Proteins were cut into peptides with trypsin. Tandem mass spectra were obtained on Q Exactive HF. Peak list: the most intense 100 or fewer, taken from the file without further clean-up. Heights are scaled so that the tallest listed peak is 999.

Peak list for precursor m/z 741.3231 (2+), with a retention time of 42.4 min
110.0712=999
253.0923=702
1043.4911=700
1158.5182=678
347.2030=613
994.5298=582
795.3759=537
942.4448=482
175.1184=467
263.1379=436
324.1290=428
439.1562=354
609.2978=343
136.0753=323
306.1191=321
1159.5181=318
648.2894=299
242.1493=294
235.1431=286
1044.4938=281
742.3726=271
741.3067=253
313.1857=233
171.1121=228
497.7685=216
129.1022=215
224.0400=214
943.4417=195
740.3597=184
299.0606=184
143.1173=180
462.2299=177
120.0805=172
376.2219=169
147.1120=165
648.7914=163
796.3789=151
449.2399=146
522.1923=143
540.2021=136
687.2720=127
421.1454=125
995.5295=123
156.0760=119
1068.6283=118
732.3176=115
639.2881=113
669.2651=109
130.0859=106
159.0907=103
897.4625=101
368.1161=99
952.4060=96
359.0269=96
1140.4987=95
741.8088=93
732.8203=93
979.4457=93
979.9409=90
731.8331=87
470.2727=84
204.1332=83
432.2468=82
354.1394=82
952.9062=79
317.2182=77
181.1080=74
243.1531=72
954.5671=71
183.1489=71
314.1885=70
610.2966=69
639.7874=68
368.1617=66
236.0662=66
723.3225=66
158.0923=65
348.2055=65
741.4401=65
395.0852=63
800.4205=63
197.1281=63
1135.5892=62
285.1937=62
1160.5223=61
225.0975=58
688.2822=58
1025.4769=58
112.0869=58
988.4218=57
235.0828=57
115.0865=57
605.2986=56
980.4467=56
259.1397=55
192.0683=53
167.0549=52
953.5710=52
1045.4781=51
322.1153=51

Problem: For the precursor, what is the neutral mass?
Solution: The value is 1480.632 Da, the product of (m/z − 1.00728) and 2.

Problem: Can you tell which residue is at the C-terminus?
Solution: It is arginine (R).

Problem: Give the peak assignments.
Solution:
H immonium	110.0712
int DH	253.0923
y8	1043.4911
y9	1158.5182
y3	347.2030
y6	795.3759
y7	942.4448
y1	175.1184
b3	324.1290
b4	439.1562
y5	609.2978
b3-H2O	306.1191
y9 13C	1159.5181
y10++	648.2894
y8 13C	1044.4938
y7 13C	943.4417
y4	462.2299
F immonium	120.0805
y10++ 13C	648.7914
y6 13C	796.3789
b5-H2O	522.1923
b5	540.2021
b6	687.2720
b4-H2O	421.1454
parent-H2O++	732.3176
y10-H2O++	639.2881
b6-H2O	669.2651
W immonium	159.0907
int DHD	368.1161
y9-H2O	1140.4987
parent-H2O++ 13C	732.8203
int HDT	354.1394
y5 13C	610.2966
y10-H2O++ 13C	639.7874
y1-NH3	158.0923
y3 13C	348.2055
y9 13C2	1160.5223
int DH-CO	225.0975
y8-H2O	1025.4769
R-NH3 immonium	112.0869
y2-NH3	259.1397

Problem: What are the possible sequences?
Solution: ADHDTFWFDATR
Confidence in the match: 99%
Probably mixed in: AVAAVNGPIAQAVLGK (2+, m/z 739.94): y1 147.1120, b2 171.1121, y2 204.1332, b3 242.1493, b4 313.1857, y3 317.2182, y10 953.5710